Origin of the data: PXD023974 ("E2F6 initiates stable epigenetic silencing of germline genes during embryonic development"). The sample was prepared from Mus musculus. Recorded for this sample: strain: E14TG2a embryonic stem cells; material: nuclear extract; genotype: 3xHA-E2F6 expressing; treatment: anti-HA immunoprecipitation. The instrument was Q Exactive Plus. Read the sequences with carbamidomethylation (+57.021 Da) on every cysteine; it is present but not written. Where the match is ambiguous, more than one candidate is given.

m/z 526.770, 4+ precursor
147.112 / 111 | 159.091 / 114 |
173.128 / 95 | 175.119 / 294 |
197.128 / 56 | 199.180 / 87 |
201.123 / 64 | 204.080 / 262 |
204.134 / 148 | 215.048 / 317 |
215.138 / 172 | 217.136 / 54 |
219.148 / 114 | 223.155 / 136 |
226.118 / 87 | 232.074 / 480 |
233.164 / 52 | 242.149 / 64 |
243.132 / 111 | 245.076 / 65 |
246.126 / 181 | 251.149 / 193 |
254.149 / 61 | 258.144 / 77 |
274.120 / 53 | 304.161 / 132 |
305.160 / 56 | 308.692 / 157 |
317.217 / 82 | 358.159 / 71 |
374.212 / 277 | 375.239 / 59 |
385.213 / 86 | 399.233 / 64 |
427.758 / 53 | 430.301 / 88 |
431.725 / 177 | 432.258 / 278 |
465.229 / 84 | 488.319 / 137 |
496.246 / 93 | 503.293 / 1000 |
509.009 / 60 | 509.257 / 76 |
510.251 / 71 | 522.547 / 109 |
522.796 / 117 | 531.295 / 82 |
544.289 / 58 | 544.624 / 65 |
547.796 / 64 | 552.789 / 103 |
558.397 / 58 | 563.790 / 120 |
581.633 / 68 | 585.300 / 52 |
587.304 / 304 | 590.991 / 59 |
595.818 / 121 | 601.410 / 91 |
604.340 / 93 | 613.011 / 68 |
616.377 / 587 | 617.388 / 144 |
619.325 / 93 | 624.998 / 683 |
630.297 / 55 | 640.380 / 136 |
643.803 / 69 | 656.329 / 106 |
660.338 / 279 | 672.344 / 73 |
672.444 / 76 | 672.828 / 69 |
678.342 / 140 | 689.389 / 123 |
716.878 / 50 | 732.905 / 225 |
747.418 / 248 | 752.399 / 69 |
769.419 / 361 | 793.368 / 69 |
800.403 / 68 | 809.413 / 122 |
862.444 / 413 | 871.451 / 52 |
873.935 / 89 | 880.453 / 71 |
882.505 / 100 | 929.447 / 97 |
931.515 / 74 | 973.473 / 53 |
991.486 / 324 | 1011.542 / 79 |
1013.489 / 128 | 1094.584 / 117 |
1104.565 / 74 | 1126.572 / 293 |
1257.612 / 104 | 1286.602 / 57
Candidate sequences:
1. ACLERIQELEDMLAKER, probability 0.99
Mods: only the fixed ones
Calculated monoisotopic mass: 2103.0453 Da
Intensity explained: 54%
Bond coverage: 15 of 16
Species: Mus musculus
Order not shown by the fragments: I6-Q7
Fragment matches:
175.119,y1
204.080,a2
215.138,int LE-CO
232.074,b2
242.149,int IQ
243.132,int LE
245.076,int ED
246.126,int CL-CO
258.144,int KE
274.120,int CL
304.161,y2
305.160,y2 iso1
308.692,y5²⁺
358.159,int LED
374.212,y6²⁺
399.233,int LER
431.725,y7²⁺
432.258,y3
496.246,y8²⁺
503.293,y4
509.009,y16⁴⁺
509.257,y16⁴⁺ iso1
544.289,y13³⁺
544.624,y13³⁺ iso1
552.789,y9²⁺
587.304,y14³⁺
616.377,y5
617.388,y5 iso1
624.998,y15³⁺
630.297,b5
672.828,y11-NH3²⁺
678.342,y16³⁺
747.418,y6
862.444,y7
871.451,b7
880.453,y14²⁺
973.473,y8-H2O
991.486,y8
1104.565,y9